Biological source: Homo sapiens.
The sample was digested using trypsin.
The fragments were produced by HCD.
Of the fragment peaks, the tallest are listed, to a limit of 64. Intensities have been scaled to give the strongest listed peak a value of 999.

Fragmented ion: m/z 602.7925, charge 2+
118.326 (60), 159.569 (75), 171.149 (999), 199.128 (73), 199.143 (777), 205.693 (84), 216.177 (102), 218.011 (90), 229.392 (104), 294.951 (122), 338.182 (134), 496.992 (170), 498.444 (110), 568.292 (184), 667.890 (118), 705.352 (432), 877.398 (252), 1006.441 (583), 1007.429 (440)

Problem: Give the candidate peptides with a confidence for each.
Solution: VVEGN[Deamidated]HMVYR
Est. probability: 0.99

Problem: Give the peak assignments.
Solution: 171.15 a2; 199.14 b2; 1006.44 y8; 705.35 y5; 877.40 y7; 568.29 y4; 338.18 y2

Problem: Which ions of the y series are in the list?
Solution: y2, y4, y5, y7 and y8.

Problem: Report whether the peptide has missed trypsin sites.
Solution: None were missed.

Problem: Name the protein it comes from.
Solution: Cytohesin-2 (CYTH2, Q99418), residues 346 to 355.